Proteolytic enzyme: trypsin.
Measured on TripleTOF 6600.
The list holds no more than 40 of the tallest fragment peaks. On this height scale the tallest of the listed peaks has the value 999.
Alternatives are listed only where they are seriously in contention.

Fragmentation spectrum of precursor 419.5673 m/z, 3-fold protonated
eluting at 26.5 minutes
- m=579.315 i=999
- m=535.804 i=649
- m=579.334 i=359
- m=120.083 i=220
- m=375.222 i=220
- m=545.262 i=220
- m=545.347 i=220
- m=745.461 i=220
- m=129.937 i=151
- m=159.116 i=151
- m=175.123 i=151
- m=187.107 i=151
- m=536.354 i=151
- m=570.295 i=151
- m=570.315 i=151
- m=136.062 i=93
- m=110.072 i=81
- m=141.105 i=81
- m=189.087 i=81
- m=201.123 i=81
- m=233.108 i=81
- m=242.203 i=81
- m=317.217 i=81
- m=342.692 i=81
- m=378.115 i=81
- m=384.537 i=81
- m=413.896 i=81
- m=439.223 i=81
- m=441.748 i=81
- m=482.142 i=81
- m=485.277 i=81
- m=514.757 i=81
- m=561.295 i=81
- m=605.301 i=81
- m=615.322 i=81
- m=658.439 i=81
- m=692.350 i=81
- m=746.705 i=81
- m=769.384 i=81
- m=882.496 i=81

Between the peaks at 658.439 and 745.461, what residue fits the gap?
The spacing of 87.022 matches serine (S), whose residue mass is 87.032.

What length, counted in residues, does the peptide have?
Length: 12 residues.

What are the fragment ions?
y1 175.123
y3 375.222
y5 545.347
y6 658.439
y7 745.461
y10^2 535.804
y11^2 579.315
b2 187.107
b8 769.384
b9 882.496
b9^2 441.748
y11-H2O^2 570.315
a2 159.116
precursor-NH3^3 413.896
internal-ST 189.087
internal-SL 201.123
imm. H 110.072

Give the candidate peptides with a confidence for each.
1. VSSTHSLGILSR | 90%

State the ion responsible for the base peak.
m/z 579.315 is y11^2: the last 11 residues (SSTHSLGILSR), charge 2+.

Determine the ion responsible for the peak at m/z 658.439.
m/z 658.439 = y6; the last 6 residues (LGILSR), charge 1+.

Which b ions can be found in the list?
b2, b8 and b9.

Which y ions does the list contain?
y1, y3, y5, y6, y7, y10 and y11.